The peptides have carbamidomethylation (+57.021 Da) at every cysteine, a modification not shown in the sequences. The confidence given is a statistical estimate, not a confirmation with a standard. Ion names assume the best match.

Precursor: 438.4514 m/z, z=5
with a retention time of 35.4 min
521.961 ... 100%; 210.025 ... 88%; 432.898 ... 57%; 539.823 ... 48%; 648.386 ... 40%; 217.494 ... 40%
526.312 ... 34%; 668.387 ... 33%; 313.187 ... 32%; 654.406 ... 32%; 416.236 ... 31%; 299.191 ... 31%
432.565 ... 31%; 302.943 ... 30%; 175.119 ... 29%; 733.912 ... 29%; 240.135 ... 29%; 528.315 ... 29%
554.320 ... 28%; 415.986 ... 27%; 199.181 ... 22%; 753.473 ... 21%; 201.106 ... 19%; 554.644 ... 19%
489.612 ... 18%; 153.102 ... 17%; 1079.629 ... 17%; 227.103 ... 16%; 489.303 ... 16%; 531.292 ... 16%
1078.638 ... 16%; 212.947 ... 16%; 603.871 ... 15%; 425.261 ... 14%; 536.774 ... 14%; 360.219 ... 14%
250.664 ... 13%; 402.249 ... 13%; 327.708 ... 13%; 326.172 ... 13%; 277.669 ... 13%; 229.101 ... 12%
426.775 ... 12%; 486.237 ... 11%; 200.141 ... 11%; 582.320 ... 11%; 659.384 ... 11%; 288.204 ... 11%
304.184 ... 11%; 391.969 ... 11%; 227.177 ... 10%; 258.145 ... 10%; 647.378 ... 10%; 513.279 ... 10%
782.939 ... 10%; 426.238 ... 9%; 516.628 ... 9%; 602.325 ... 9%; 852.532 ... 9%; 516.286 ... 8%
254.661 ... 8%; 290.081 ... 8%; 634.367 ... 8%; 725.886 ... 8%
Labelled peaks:
175.119,y1
288.204,y2
425.261,y3
526.312,y4
654.406,y5
327.708,y5++
753.473,y6
852.532,y7
426.775,y7++
1078.638,y9
539.823,y9++
360.219,y9+++
603.871,y10++
668.387,y11++
733.912,y12++
489.612,y12+++
521.961,y13+++
554.320,y14+++
200.141,b2
528.315,b5
313.187,b6++
659.384,y11-H2O++
304.184,b6-H2O++
201.106,PM-CO internal
227.103,PE internal
229.101,PM internal
240.135,KE-H2O internal
258.145,KE internal
326.172,PEV internal
426.238,KEAP internal
486.237,PMEK internal
Peptide call: AKKEAPPMEKPEVVKTHLR
ID confidence: high, 99%
Formula: C97H166N28O27S
Precursor mass error: +0.4 ppm
Backbone bonds with an ion: 14 of 18
Protein: Small ribosomal subunit protein uS19 (RPS15, P62841)
Protein's organism: Homo sapiens
Stretches of unproven order: A1-K2, K3-A5, P11-E12

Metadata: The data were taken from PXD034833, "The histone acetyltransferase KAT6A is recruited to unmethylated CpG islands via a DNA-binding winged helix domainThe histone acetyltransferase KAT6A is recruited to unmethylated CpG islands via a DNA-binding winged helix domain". Species: Homo sapiens. Affinity purification–mass spectrometry to identify interaction partners of the histone acetyltransferase KAT6A. FLAG-HA-tagged wild-type KAT6A, a winged helix WH1 KQ-AA DNA-binding mutant and a FLAG-HA-GFP control were stably expressed in HEK293 cells and immunoprecipitated, in biological triplicates. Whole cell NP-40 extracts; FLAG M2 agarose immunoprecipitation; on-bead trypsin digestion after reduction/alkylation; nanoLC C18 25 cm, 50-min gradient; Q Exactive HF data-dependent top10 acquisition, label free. Sample conditions: strain: HEK293; material: cells; extract: FLAG immunoprecipitation. Enzyme used for proteolysis: trypsin. Tandem mass spectra were obtained on Q Exactive HF by means of HCD fragmentation.